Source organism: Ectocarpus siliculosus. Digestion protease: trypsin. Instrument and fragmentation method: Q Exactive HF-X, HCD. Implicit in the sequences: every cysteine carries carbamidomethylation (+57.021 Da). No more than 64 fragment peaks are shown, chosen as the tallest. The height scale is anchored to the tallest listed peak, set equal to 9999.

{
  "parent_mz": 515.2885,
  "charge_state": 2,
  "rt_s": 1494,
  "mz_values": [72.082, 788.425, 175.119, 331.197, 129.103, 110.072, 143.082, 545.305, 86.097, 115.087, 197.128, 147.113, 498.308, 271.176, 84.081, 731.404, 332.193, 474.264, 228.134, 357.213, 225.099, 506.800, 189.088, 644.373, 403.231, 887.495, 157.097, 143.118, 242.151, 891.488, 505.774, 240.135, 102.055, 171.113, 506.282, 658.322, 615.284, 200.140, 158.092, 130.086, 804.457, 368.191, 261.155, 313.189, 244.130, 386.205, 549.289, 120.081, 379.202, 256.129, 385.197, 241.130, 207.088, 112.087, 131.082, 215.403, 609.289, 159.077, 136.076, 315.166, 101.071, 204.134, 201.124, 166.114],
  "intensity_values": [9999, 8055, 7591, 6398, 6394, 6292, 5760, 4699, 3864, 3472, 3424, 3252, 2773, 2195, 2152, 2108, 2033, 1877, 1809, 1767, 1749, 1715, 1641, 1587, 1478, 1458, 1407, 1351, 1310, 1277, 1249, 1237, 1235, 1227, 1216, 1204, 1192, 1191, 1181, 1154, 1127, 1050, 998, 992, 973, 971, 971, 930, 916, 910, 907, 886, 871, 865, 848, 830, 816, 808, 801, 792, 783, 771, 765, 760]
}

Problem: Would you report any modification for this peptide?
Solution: No modification to report.

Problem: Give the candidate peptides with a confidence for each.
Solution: AAVGSVAAAGQK
Certainty: 99%

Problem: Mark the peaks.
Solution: {"72.082": "V immonium", "84.081": "K-NH3 immonium", "101.071": "Q immonium", "115.087": "a2+", "129.103": "y1-H2O+", "130.086": "y1-NH3+", "143.082": "b2+", "147.113": "y1+", "228.134": "internal AVG", "242.151": "b3+", "244.130": "internal VGS", "313.189": "internal VAAA", "315.166": "y3-NH3+", "332.193": "y3+", "368.191": "b5-H2O+", "386.205": "b5+", "403.231": "y4+", "474.264": "y5+", "506.282": "precursor-H2O++", "545.305": "y6+", "644.373": "y7+", "731.404": "y8+", "788.425": "y9+", "887.495": "y10+"}

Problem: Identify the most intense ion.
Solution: The peak at m/z 72.082 is the ion V immonium, which here means the immonium ion of valine.

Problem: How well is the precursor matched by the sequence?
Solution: The calculated m/z is 515.2880, so the error is +1.0 ppm.

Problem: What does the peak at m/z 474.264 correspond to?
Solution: Identity of m/z 474.264: y5+ - the last 5 residues (AAGQK), charge 1+.